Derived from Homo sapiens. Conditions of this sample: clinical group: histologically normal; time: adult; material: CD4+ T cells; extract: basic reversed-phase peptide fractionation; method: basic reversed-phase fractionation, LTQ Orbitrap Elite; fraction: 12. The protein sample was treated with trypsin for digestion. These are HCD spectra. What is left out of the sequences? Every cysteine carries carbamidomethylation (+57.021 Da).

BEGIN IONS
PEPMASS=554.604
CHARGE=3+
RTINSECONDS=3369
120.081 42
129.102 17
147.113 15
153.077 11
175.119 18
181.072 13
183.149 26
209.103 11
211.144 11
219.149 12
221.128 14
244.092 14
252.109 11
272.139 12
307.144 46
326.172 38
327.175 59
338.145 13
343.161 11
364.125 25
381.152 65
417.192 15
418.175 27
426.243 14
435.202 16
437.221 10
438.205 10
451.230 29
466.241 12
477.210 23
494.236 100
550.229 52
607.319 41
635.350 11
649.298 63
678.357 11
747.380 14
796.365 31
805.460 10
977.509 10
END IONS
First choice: (carb)-HAELIASTFVDQCK (0.99)
Molecular formula: C71H112N20O24S
Matched intensity: 64%
Cleavages seen: 12 of 13
Protein match: Ataxin-10 (ATXN10, Q9UBB4)
Neutral mass: 1660.790 Da
Order not shown by the fragments: S7-T8
Peak annotations:
| m/z | ion |
|---|---|
| 120.08 | immonium F |
| 129.10 | y1-H2O |
| 147.11 | y1 |
| 153.08 | a1 |
| 181.07 | b1 |
| 244.09 | int(DQ) |
| 252.11 | b2 |
| 307.14 | y2 |
| 343.16 | int(VDQ) |
| 381.15 | b3 |
| 417.19 | y3-H2O |
| 418.18 | y3-NH3 |
| 435.20 | y3 |
| 466.24 | a4 |
| 494.24 | b4 |
| 550.23 | y4 |
| 607.32 | b5 |
| 649.30 | y5 |
| 678.36 | b6 |
| 747.38 | b7-H2O |
| 796.37 | y6 |